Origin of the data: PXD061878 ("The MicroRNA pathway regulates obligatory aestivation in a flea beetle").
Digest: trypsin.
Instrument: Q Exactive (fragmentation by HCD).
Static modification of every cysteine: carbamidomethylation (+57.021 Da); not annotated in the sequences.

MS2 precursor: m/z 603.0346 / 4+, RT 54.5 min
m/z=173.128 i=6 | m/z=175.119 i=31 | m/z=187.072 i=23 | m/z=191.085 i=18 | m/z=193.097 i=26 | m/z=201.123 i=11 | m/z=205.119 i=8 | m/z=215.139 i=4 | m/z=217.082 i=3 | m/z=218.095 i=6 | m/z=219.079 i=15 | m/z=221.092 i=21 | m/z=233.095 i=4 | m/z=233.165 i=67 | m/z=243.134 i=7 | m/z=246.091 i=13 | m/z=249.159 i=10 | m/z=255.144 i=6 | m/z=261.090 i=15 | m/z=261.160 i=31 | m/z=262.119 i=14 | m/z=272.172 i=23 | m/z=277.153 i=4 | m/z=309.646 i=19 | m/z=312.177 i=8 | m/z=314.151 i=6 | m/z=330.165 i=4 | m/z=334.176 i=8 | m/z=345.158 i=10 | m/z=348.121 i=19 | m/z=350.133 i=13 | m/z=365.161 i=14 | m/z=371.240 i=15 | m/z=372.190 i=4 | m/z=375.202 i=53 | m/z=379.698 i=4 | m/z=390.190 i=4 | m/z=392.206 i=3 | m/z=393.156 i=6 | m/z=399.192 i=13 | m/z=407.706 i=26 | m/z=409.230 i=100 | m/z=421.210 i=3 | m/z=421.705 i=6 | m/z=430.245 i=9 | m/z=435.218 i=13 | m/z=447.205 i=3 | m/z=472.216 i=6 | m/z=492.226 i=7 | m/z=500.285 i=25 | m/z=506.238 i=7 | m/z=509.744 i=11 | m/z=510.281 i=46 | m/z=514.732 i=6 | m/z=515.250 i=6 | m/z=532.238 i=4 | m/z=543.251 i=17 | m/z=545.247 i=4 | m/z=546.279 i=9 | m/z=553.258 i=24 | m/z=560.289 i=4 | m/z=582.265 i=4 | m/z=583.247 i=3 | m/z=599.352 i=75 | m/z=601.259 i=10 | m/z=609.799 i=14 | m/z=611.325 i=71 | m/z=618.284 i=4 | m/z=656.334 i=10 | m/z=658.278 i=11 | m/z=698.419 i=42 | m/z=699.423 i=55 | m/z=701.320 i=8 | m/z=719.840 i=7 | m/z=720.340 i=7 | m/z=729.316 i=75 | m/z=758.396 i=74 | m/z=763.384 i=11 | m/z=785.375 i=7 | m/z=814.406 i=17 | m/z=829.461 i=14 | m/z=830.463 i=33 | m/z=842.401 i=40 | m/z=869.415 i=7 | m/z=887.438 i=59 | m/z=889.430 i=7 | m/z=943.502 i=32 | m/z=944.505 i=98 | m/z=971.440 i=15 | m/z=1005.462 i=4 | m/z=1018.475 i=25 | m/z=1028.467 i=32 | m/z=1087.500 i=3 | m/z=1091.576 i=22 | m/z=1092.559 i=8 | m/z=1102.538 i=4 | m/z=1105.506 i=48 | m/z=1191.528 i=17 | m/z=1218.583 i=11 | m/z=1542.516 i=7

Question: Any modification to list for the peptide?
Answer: Negative.

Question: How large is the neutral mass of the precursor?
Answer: Take the m/z, subtract 1.00728, multiply what remains by 4, and you get 2408.109 Da.

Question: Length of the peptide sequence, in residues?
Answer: Number of residues: 20.

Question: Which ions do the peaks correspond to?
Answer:
y1+ 175.119
y2+ 312.177
y3+ 409.230
y3++ 205.119
y4+ 510.281
y5+ 611.325
y6+ 758.396
y6++ 379.698
y7+ 887.438
y8+ 1018.475
y8++ 509.744
y9+ 1105.506
y9++ 553.258
y10+ 1218.583
y10++ 609.799
y12++ 719.840
b2+ 187.072
b4+ 472.216
b5+ 601.259
b6+ 729.316
b6++ 365.161
b7+ 842.401
b7++ 421.705
b8+ 971.440
b9+ 1028.467
b9++ 514.732
b10+ 1191.528
y3-NH3+ 392.206
y7-H2O+ 869.415
y7-H2O++ 435.218
y9-H2O+ 1087.500
b5-H2O+ 583.247
a6+ 701.320
a7+ 814.406
int(LS-CO) 173.128
int(SM-CO) 191.085
int(GY-CO) 193.097
int(LS) 201.123
int(LE-CO) 215.139
int(SM) 219.079
int(GY) 221.092
int(ME-CO) 233.095
int(LE) 243.134
int(YL-CO) 249.159
int(ME) 261.090
int(YL) 277.153
int(GYL) 334.176
int(SME) 348.121
int(EGY) 350.133
int(GYLS) 421.210
int(EREQ) 543.251
y12++ isotope 720.340

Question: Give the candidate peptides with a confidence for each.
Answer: ADEREQLEGYLSMEFTTPHR, probability 99%
Apparently also in the isolation window: IFNMVVEVPR [z=2] - b2+ 261.160, y2+ 272.172, y3+ 371.240, b3+ 375.202, y4+ 500.285, y5+ 599.352, y6+ 698.419, y7+ 829.461, y8+ 943.502